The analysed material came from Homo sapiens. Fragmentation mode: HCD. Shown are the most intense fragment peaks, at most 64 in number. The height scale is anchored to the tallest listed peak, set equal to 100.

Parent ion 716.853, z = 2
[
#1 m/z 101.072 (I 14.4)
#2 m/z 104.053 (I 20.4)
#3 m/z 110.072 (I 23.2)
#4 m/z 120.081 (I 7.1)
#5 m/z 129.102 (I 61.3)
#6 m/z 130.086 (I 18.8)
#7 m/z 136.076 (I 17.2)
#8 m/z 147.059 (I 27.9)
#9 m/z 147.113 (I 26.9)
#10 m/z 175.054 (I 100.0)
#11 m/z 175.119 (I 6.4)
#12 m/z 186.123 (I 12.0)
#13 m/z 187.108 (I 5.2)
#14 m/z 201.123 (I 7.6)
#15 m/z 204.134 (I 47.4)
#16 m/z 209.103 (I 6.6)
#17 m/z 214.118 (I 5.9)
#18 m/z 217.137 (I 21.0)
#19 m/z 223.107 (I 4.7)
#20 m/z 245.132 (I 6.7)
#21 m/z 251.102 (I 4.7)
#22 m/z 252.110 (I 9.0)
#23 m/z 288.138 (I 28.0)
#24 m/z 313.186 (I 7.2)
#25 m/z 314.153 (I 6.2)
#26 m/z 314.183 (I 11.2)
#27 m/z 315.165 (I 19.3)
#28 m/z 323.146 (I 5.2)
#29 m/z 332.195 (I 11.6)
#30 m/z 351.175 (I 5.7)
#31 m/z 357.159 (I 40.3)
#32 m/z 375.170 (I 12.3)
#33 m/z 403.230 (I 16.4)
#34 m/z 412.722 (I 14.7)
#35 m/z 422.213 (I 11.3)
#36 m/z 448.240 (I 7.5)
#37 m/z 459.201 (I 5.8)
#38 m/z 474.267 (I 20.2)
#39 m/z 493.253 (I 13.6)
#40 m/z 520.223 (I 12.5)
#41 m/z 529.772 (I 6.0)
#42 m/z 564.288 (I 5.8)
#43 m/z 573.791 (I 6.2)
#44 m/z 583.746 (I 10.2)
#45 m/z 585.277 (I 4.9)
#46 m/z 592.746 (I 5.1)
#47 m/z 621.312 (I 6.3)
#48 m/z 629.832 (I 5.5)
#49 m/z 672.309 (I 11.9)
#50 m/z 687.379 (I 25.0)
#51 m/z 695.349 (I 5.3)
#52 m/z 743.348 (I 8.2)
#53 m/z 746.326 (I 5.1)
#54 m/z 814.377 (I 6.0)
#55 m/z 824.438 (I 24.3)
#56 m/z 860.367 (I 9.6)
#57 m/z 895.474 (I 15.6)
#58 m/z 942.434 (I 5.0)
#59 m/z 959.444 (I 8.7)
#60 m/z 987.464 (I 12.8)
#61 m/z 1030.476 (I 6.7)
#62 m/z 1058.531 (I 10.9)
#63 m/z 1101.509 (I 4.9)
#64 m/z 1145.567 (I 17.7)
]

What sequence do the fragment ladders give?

Charge 2+ and m/z 716.853 put the neutral mass of the precursor at 1431.691 Da.

y series read C-terminus first; origin at water plus a proton (19.018):
y1 147.113: +128.095 = K
y2 204.134: +57.021 = G
y3 332.195: +128.061 = Q
y4 403.230: +71.035 = A
y5 474.267: +71.037 = A
y7 687.379: +213.112 = tentatively G + R, or N + V, order unknown
y8 824.438: +137.059 = H
y9 895.474: +71.036 = A
y10 1058.531: +163.057 = Y
y11 1145.567: +87.036 = S
From: last y ion; to: whole peptide (MH+); difference: 287.13 = tentatively M + R, or T + W, order unknown

Stepping through the b ions from the N-terminus, beginning from a proton (1.007):
b(n) 175.054: +174.047 = a mass that would fit S + S
b(n) 288.138: +113.084 = L/I
b(n) 375.170: +87.032 = S
b(n) 746.326: +371.156 = a gap, left open
b(n) 860.367: +114.041 = N
b(n) 959.444: +99.077 = V
b(n) 1030.476: +71.032 = A
b(n) 1101.509: +71.033 = A
Last b ion to MH+ minus water: 313.18 = a gap, left open

So far the sequence reads <174.047>LSYAHNVAAQGK, with masses in place of the unread parts. Each L may be isoleucine.

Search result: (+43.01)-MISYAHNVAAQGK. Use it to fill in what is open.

Gap 174.047 -> (+43.01)-M (174.046)
Total: 1431.693 Da calculated, 1431.691 Da from the precursor.

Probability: 99%
Labelled peaks: 147.113 [y(1)] | 204.134 [y(2)] | 332.195 [y(3)] | 403.230 [y(4)] | 474.267 [y(5)] | 687.379 [y(7)] | 824.438 [y(8)] | 412.722 [y(8)(2+)] | 895.474 [y(9)] | 448.240 [y(9)(2+)] | 1058.531 [y(10)] | 529.772 [y(10)(2+)] | 1145.567 [y(11)] | 629.832 [y(12)(2+)] | 175.054 [b(1)] | 288.138 [b(2)] | 375.170 [b(3)] | 746.326 [b(6)] | 860.367 [b(7)] | 959.444 [b(8)] | 1030.476 [b(9)] | 1101.509 [b(10)] | 129.102 [y(1)-H2O] | 130.086 [y(1)-NH3] | 186.123 [y(2)-H2O] | 187.108 [y(2)-NH3] | 314.183 [y(3)-H2O] | 315.165 [y(3)-NH3] | 564.288 [y(11)-H2O(2+)] | 621.312 [y(12)-NH3(2+)] | 357.159 [b(3)-H2O] | 520.223 [b(4)-H2O] | 147.059 [a(1)] | 201.123 [internal IS] | 209.103 [internal AH] | 214.118 [internal NV] | 223.107 [internal SY-CO] | 251.102 [internal SY] | 252.110 [internal HN] | 323.146 [internal AHN] | 351.175 [internal HNV] | 422.213 [internal AHNV] | 459.201 [internal SYAH] | 101.072 [Imm-Q] | 104.053 [Imm-M] | 110.072 [Imm-H] | 136.076 [Imm-Y]